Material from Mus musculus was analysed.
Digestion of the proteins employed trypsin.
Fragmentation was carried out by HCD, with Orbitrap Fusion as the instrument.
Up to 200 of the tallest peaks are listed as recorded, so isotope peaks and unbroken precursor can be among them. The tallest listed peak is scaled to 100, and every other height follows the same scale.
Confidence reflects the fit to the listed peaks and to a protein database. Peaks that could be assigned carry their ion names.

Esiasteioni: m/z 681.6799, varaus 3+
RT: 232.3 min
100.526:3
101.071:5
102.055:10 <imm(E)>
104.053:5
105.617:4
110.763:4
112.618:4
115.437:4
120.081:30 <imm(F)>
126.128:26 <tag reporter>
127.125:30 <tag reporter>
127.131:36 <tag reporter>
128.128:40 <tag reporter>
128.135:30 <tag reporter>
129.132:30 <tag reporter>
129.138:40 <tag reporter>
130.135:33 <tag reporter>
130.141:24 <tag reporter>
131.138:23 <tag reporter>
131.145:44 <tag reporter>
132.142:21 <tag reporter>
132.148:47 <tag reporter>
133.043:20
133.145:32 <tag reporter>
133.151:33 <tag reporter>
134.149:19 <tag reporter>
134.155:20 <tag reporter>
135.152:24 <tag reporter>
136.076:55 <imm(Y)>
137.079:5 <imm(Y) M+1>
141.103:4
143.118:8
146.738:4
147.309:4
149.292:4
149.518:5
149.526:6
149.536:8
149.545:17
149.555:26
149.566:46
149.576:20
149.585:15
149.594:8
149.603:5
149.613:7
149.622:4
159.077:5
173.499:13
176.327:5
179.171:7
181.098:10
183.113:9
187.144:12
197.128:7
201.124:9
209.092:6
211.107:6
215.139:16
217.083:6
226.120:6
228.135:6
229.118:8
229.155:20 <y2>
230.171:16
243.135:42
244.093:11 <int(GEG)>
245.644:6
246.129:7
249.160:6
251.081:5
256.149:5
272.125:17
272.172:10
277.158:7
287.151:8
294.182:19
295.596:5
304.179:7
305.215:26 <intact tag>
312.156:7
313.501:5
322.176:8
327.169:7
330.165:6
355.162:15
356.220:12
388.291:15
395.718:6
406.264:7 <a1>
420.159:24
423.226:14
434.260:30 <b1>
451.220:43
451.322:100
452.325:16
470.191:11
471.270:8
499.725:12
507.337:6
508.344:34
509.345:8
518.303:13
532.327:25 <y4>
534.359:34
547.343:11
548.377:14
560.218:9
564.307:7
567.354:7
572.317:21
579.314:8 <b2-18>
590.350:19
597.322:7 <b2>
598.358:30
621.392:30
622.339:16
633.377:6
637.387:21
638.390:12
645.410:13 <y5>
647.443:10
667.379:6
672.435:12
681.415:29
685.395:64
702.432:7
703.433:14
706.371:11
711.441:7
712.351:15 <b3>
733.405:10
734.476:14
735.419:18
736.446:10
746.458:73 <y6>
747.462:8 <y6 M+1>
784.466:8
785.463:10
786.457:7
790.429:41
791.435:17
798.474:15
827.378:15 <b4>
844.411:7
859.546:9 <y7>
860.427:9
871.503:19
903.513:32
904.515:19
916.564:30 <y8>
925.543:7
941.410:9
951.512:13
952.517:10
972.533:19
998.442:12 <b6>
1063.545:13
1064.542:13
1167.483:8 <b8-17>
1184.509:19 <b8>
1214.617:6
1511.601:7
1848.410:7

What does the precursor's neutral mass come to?
Mass (neutral) 2042.018 Da, computed as (m/z − 1.00728) × 3.

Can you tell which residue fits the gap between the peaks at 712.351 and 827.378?
The distance between the peaks is 115.027, which fits the residue mass of aspartate (D), 115.027.

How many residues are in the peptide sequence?
15 residues.

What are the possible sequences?
[TMTpro]-EYDDNGEGITIFRPL
How sure: 0.99